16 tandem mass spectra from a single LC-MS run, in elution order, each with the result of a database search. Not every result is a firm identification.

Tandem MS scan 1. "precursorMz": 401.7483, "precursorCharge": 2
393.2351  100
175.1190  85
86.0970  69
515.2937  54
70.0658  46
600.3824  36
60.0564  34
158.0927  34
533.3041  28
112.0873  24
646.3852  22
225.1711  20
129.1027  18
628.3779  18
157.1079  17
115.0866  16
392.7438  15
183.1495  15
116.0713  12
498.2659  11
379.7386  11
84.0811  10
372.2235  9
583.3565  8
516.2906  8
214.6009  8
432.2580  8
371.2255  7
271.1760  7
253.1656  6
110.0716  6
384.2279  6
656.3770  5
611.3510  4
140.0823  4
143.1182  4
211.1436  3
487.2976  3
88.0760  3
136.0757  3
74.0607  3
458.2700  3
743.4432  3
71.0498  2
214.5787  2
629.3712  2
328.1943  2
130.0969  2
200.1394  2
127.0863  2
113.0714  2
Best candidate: unidentified

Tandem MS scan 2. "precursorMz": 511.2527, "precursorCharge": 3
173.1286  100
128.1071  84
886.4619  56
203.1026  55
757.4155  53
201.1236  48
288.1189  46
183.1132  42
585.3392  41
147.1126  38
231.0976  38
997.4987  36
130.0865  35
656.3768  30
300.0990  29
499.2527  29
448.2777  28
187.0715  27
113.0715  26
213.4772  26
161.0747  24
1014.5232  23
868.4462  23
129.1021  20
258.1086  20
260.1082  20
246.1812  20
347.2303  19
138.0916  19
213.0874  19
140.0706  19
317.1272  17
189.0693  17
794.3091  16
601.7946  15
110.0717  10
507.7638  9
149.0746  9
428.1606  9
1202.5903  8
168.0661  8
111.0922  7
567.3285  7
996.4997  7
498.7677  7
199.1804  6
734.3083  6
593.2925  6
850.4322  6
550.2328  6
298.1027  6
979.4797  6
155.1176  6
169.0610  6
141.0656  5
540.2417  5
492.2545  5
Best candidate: VTEGMQQ(deam)TAHTTVK, firm, 98%
Theoretical neutral mass: 1530.7348 Da
Matched intensity: 76%
Backbone bonds with an ion: 11 of 13
Source protein: Vitellogenin domain-containing protein (DPMN_192633, A0A9D4BFA6)
Location: 1264-1277
Annotation:
mz,ion
173.1286,a2
886.4619,y8
203.1026,internal-TT
757.4155,y7
201.1236,b2
288.1189,internal-TEG
183.1132,b2-H2O
585.3392,y5
147.1126,y1
231.0976,internal-TE
997.4987,y9-NH3
130.0865,y1-NH3
656.3768,y6
499.2527,y9-NH3 2+
448.2777,y4
187.0715,internal-EG
161.0747,internal-GM-CO
1014.5232,y9
868.4462,y8-H2O
129.1021,y1-H2O
258.1086,internal-QQ(deam)
260.1082,internal-MQ
246.1812,y2
347.2303,y3
213.0874,internal-TE-H2O
317.1272,internal-GMQ
189.0693,internal-GM
601.7946,y11 2+
110.0717,Imm-H
507.7638,y9 2+
1202.5903,y11
567.3285,y5-H2O
996.4997,y9-H2O
498.7677,y9-H2O 2+
169.0610,internal-EG-H2O

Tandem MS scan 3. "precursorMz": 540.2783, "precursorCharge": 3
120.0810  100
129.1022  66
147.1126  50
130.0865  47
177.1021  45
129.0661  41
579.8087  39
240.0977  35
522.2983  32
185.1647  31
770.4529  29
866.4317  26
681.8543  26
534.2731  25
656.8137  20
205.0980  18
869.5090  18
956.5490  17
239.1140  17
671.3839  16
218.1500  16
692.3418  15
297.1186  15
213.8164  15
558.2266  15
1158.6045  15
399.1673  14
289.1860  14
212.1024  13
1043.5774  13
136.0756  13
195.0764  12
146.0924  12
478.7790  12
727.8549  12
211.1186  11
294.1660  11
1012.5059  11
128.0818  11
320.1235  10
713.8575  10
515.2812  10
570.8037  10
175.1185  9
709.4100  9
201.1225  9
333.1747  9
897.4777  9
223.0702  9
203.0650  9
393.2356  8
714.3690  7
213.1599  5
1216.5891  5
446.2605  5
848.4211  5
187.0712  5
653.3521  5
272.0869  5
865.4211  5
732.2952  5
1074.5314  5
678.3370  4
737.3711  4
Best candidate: QQGFDSSVVRPEAAK, fair, 75%; other, speculative, 25%
Annotation:
mz,ion
120.0810,Imm-F
129.1022,y1-H2O
147.1126,y1
130.0865,y1-NH3
177.1021,internal-GF-CO
579.8087,y11 2+
240.0977,b2-NH3
522.2983,y10 2+
770.4529,y7
681.8543,y13 2+
534.2731,precursor-H2O 3+
656.8137,b12-H2O 2+
205.0980,internal-GF
869.5090,y8
956.5490,y9
239.1140,b2-H2O
671.3839,y6
218.1500,y2
692.3418,b13-H2O 2+
297.1186,b3-NH3
558.2266,b5-H2O
1158.6045,y11
289.1860,y3
1043.5774,y10
478.7790,y9 2+
727.8549,b14-H2O 2+
320.1235,internal-GFD
515.2812,y5
570.8037,y11-H2O 2+
201.1225,y2-NH3
203.0650,internal-DS
653.3521,y12 2+
732.2952,b7-H2O
737.3711,y14-NH3 2+

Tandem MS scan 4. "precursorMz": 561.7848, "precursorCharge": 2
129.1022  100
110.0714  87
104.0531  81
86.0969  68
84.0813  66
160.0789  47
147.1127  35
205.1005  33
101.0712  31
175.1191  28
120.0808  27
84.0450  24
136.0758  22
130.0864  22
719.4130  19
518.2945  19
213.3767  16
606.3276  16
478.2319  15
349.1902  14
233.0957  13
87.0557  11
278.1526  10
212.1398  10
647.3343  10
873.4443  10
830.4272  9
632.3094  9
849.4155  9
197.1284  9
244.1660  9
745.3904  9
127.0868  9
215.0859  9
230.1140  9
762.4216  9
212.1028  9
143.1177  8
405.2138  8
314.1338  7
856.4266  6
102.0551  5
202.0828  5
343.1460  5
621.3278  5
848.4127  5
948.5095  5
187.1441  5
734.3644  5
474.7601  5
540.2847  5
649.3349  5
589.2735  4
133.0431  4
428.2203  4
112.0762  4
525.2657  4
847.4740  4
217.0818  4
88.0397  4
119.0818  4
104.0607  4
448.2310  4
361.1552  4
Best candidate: MTQLK(carb)EAMK, good, 90%
Theoretical neutral mass: 1121.5573 Da
Matched intensity: 54%
Backbone bonds with an ion: 7 of 8
Annotation:
mz,ion
129.1022,y1-H2O
104.0531,Imm-M
86.0969,Imm-L/I
84.0813,Imm-K-NH3
147.1127,y1
205.1005,a2
101.0712,Imm-Q
84.0450,Imm-E-H2O
130.0864,y1-NH3
478.2319,y4
349.1902,y3
233.0957,b2
278.1526,y2
873.4443,y7-NH3
632.3094,y5-NH3
745.3904,y6-NH3
215.0859,b2-H2O
762.4216,y6
102.0551,Imm-E
343.1460,b3-H2O
649.3349,y5
361.1552,b3

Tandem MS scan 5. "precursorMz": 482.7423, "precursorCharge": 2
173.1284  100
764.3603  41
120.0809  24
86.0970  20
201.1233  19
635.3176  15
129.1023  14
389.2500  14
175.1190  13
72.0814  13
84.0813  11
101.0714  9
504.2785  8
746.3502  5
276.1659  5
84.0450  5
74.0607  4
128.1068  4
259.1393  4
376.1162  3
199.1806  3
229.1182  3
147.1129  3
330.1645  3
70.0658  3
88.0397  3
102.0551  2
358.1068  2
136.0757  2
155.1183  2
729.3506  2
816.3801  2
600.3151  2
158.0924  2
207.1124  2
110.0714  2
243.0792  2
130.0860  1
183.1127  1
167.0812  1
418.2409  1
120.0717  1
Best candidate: TVEMDLTR, fair, 80%; TVEMDITR, speculative, 20%
I/L variants: identical fragment masses.
Annotation, assuming the first:
mz,ion
173.1284,a2
764.3603,y6
86.0970,Imm-L/I
201.1233,b2
635.3176,y5
389.2500,y3
175.1190,y1
72.0814,Imm-V
504.2785,y4
746.3502,y6-H2O
276.1659,y2
84.0450,Imm-E-H2O
74.0607,a1
259.1393,y2-NH3
376.1162,internal-EMD
229.1182,internal-VE
330.1645,b3
88.0397,Imm-D
102.0551,Imm-E
358.1068,internal-EMD-H2O
158.0924,y1-NH3
183.1127,b2-H2O

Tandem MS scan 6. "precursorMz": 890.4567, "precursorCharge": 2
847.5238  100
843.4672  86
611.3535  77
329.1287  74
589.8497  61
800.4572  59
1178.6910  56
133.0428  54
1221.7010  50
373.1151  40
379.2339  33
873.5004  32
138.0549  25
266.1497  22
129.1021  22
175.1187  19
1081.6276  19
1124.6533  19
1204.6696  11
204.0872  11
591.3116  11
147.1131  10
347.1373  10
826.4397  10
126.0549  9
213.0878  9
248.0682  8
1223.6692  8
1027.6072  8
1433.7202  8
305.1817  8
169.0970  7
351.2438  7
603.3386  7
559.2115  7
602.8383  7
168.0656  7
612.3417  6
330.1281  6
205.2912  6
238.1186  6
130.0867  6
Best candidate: VSC(cam)PDPPAIPNGK(carb)VSAK, speculative, 35%; other, fair, 65%
Annotation:
mz,ion
843.4672,y8
611.3535,y12 2+
329.1287,b3-H2O
133.0428,Imm-C(cam)
1221.7010,y12
373.1151,internal-C(cam)PD
379.2339,internal-PPAI
266.1497,internal-PPA
129.1021,y1-H2O
1124.6533,y11
1204.6696,y12-NH3
591.3116,internal-PDPPAI
147.1131,y1
347.1373,b3
826.4397,y8-NH3
1027.6072,y10
305.1817,y3
169.0970,b2-H2O
603.3386,y12-NH3 2+ iso1
559.2115,b5
602.8383,y12-NH3 2+
130.0867,y1-NH3

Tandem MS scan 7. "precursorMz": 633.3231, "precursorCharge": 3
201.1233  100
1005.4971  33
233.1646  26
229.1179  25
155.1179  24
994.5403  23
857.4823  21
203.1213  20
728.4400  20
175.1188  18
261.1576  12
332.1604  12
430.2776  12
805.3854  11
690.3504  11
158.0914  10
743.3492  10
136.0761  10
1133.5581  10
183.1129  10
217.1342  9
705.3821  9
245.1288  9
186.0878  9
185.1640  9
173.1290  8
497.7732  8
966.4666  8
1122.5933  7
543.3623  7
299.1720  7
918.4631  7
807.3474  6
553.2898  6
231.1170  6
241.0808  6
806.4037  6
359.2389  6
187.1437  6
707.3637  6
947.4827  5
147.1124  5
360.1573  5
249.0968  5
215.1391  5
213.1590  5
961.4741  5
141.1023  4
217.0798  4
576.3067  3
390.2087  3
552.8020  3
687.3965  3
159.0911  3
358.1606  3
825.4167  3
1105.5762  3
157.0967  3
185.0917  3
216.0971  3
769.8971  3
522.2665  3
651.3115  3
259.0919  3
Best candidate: DLEESSLQHEGQIAALR picked at isotope +2, firm, 99%
Theoretical neutral mass: 1894.9385 Da
Matched intensity: 49%
Backbone bonds with an ion: 11 of 16
Annotation:
mz,ion
201.1233,a2
229.1179,b2
994.5403,y9
857.4823,y8
728.4400,y7
175.1188,y1
430.2776,y4
158.0914,y1-NH3
705.3821,y13 2+
186.0878,internal-GQ
497.7732,y9 2+
1122.5933,y10
543.3623,y5
299.1720,internal-GQI
553.2898,y10-NH3 2+
241.0808,internal-EE-H2O
359.2389,y3
217.0798,internal-ES
552.8020,y10-H2O 2+
358.1606,b3
825.4167,y15-H2O 2+
1105.5762,y10-NH3
769.8971,y14 2+
259.0919,internal-EE

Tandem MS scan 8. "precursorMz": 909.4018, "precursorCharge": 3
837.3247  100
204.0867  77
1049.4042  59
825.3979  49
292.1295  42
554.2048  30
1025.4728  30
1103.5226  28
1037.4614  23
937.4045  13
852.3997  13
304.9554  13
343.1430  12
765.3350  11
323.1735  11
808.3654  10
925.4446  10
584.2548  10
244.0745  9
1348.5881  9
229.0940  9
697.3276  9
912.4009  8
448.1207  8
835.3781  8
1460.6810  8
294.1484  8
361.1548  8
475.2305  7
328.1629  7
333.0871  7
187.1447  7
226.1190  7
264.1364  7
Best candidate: C(cam)TVYTNIPPQC(cam)TLQPDPADSC(cam)C(cam)K picked at isotope +1, tentative, 60%; other, tentative, 40%
Annotation:
mz,ion
837.3247,y7
1049.4042,y9
554.2048,y4
937.4045,y16 2+
852.3997,b7
343.1430,b3-H2O
323.1735,internal-PPQ
584.2548,internal-PPQC(cam)T
244.0745,b2-H2O
835.3781,b7-NH3
361.1548,b3

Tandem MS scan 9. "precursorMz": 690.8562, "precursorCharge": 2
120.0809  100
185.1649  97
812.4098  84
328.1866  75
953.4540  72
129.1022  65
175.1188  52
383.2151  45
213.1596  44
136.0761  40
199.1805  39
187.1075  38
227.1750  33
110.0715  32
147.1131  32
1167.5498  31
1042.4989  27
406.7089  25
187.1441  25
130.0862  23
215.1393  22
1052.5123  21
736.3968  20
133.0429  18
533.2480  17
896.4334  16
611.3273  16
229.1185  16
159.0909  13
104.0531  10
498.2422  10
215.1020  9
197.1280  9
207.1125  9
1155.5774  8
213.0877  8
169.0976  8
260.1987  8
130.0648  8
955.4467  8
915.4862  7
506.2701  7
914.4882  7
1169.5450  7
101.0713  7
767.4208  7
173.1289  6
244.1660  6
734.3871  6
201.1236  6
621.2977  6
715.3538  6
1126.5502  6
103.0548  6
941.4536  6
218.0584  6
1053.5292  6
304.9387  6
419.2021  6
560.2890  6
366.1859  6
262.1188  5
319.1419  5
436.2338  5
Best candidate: VLDVGC(cam)GTGNFIK picked at isotope +1, firm, 99%
Theoretical neutral mass: 1378.6915 Da
Matched intensity: 46%
Backbone bonds with an ion: 7 of 12
Source protein: Methyltransferase domain-containing protein (DPMN_110620, A0A9D4QN96)
Location: 168-180
Annotation:
mz,ion
120.0809,Imm-F
185.1649,a2
328.1866,b3
953.4540,y9
129.1022,y1-H2O
213.1596,b2
147.1131,y1
1167.5498,y11
130.0862,y1-NH3
1052.5123,y10
736.3968,y7
133.0429,Imm-C(cam)
896.4334,y8
260.1987,y2
955.4467,b10-H2O
319.1419,internal-GNF

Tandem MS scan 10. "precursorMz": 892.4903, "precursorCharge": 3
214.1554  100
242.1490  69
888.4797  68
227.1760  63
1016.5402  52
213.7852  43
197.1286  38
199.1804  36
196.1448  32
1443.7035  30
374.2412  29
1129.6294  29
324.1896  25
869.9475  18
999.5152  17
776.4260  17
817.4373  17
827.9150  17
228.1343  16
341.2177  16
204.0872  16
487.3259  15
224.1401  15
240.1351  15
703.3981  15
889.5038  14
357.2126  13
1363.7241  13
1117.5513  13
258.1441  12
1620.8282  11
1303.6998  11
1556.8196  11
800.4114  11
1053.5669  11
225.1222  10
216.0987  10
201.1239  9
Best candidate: QIVVEKVEKEGASFIQANTDINIK picked at isotope +2, good, 90%
Theoretical neutral mass: 2672.4385 Da
Matched intensity: 60%
Backbone bonds with an ion: 11 of 23
Annotation:
mz,ion
214.1554,a2
242.1490,b2
888.4797,y8
1016.5402,y9
374.2412,y3
1129.6294,y10
324.1896,b3-NH3
999.5152,y9-NH3
817.4373,y7
228.1343,internal-IN
341.2177,b3
487.3259,y4
224.1401,b2-H2O
240.1351,internal-EK-H2O
703.3981,y6
357.2126,y3-NH3
1363.7241,y12
258.1441,internal-EK
1620.8282,y15
800.4114,y7-NH3
225.1222,b2-NH3
216.0987,internal-NT

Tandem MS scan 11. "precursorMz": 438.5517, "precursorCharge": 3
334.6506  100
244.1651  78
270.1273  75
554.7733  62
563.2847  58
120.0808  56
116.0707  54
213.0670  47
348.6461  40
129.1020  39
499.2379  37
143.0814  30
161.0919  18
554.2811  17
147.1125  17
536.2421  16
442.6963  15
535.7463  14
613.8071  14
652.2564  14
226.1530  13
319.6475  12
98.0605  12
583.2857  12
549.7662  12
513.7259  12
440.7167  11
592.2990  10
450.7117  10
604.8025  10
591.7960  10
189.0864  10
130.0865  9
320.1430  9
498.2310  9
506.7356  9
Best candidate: STLNIEIFNPK and a calcium ion in place of two protons (+37.947 Da), position not fixed by the fragments, good, 90%
Source protein: Uncharacterized protein (DPMN_108715, A0A9D4K9F4)
Location: 197-207
Annotation:
mz,ion
244.1651,y2
554.7733,y9-NH3 2+
563.2847,y9 2+
120.0808,Imm-F
129.1020,y1-H2O
161.0919,a2
554.2811,y9-H2O 2+
147.1125,y1
613.8071,y10 2+
226.1530,y2-H2O
440.7167,y7-H2O 2+
604.8025,y10-H2O 2+
189.0864,b2
130.0865,y1-NH3
498.2310,y8-NH3 2+

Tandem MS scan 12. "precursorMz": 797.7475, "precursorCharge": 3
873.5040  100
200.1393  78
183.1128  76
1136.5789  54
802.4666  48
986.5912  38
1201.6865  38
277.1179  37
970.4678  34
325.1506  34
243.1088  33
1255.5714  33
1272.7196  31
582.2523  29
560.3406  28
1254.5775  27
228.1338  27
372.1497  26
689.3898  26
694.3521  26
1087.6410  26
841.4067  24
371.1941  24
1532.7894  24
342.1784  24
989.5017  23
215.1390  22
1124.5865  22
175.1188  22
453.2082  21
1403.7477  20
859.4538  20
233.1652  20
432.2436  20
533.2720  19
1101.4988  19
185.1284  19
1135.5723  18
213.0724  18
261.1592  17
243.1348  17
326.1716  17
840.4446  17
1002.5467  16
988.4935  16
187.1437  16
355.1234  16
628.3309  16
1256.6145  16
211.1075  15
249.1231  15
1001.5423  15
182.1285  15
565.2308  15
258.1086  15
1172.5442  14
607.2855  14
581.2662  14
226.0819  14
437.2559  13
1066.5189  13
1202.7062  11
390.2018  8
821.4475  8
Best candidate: QVNQELFEMALKVSQASLAQ(deam)R, tentative, 45%; QVNQELFEMALKVSQ(deam)ASLAQR, tentative, 40%; other, speculative, 15%
Too few site-determining ions to place the modification firmly.
Source protein: Uncharacterized protein (DPMN_187128, A0A9D4DMR7)
Location: 799-819
Annotation, assuming the first:
mz,ion
200.1393,a2
1201.6865,y11
970.4678,b8-H2O
325.1506,b3-NH3
1272.7196,y12
582.2523,b5-NH3
228.1338,b2
372.1497,internal-NQE
694.3521,b6-H2O
841.4067,b7-H2O
371.1941,internal-QEL
1532.7894,y14
342.1784,b3
175.1188,y1
453.2082,b4-NH3
1403.7477,y13
1101.4988,b9-H2O
840.4446,y15 2+
628.3309,y6-H2O
211.1075,b2-NH3
1172.5442,b10-H2O
581.2662,b5-H2O
390.2018,internal-ELF

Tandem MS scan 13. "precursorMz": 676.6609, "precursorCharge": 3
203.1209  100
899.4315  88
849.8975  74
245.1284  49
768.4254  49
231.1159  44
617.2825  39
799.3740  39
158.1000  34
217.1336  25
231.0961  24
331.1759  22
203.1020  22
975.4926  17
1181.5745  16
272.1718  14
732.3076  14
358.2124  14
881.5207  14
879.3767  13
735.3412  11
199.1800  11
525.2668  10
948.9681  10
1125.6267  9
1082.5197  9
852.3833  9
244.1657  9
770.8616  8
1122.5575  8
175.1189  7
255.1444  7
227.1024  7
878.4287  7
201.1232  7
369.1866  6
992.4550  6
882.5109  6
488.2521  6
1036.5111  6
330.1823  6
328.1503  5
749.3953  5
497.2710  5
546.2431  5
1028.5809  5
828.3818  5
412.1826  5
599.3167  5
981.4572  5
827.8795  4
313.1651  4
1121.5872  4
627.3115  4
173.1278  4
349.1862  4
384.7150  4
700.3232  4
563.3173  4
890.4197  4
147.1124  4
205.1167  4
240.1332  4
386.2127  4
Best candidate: MVVTGAAAEIALFDAC(cam)NPR with a sodium ion in place of a proton (+21.982 Da) (unlocalised), good, 90%
Source protein: Platelet-derived growth factor (PDGF) family profile domain-containing protein (DPMN_116218, A0A9D4QTC7)
Location: 66-84
Annotation:
mz,ion
203.1209,a2
899.4315,y17 2+
849.8975,y16 2+
231.1159,b2
617.2825,y5
799.3740,y15 2+
272.1718,y2
732.3076,y6
879.3767,y7
735.3412,y13 2+
948.9681,y18 2+
852.3833,b9
770.8616,y14 2+
175.1189,y1
255.1444,y2-NH3
201.1232,internal-VT
369.1866,y3-NH3
992.4550,y8
488.2521,b5
1036.5111,b11
330.1823,b3
546.2431,y4
173.1278,internal-VT-CO
890.4197,y17-H2O 2+
386.2127,y3

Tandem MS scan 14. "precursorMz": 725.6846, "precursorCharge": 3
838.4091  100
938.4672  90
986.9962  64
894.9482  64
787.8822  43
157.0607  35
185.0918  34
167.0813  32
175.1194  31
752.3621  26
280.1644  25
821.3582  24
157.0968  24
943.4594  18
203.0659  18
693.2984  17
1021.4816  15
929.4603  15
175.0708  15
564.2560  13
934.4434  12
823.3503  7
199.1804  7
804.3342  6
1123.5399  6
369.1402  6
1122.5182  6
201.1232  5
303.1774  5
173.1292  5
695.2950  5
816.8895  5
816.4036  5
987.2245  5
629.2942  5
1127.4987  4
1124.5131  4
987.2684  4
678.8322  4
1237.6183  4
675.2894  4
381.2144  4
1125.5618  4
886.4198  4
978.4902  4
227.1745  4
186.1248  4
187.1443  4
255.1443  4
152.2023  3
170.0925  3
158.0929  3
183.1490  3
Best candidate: unidentified

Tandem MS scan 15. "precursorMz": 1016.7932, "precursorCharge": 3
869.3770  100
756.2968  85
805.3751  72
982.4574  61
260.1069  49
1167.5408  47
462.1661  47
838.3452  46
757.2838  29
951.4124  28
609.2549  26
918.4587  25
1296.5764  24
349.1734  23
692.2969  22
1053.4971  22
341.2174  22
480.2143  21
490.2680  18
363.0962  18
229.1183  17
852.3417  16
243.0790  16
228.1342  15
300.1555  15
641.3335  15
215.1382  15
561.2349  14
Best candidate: VC(cam)SDVGGYLVEINSEEENAIIM(ox)EMSDK picked at isotope +1, firm, 98%
Theoretical neutral mass: 3046.3457 Da
Matched intensity: 83%
Backbone bonds with an ion: 13 of 26
Source protein: C-type lectin domain-containing protein (DPMN_100969, A0A9D4R7X0)
Location: 410-436
Annotation:
mz,ion
869.3770,y7
756.2968,y6
805.3751,y7-CH4SO
982.4574,y8
260.1069,b2
1167.5408,y10
462.1661,b4
838.3452,b8
609.2549,y5
918.4587,y8-CH4SO
1296.5764,y11
349.1734,y3
692.2969,y6-CH4SO
1053.4971,y9
480.2143,y4
363.0962,internal-C(cam)SD
229.1183,internal-VE
852.3417,y7-NH3
228.1342,internal-IN
561.2349,b5

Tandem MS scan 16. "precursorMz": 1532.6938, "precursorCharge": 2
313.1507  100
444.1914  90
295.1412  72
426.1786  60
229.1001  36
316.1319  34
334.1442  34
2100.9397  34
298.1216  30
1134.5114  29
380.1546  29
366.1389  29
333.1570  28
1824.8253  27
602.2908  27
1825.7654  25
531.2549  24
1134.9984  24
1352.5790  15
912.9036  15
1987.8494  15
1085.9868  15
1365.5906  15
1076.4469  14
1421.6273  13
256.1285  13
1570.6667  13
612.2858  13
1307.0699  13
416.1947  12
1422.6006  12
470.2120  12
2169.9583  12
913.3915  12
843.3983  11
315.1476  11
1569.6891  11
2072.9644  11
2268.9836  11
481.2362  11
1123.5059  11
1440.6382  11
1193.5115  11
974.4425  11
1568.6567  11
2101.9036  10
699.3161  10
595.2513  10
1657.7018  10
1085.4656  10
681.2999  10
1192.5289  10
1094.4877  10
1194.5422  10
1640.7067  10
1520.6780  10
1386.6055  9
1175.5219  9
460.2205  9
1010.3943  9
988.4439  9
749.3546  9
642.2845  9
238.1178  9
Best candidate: MPSQPASGFAAFGTAGFGHADFDYISVMPS picked at isotope +1, good, 90%
Theoretical neutral mass: 3062.3579 Da
Matched intensity: 57%
Backbone bonds with an ion: 10 of 29
Annotation:
mz,ion
313.1507,internal-PSQ
444.1914,b4
295.1412,internal-PSQ-H2O
426.1786,b4-H2O
229.1001,b2
316.1319,b3
334.1442,y3
298.1216,b3-H2O
1134.5114,b23 2+
333.1570,internal-AGFG
531.2549,internal-PASGFA
1987.8494,b21-H2O
1421.6273,b15
256.1285,internal-PAS
612.2858,b6
1307.0699,b26-H2O 2+
416.1947,a4
1422.6006,b28-NH3 2+
974.4425,b10
699.3161,b7
595.2513,b6-NH3
681.2999,b7-H2O
1192.5289,b12
1175.5219,b12-NH3
460.2205,internal-PASGF
238.1178,internal-PAS-H2O

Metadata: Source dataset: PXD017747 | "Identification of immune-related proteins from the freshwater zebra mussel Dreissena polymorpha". The sample was sourced from Dreissena polymorpha. Protein cleavage by trypsin. Instrument for these spectra: Q Exactive HF.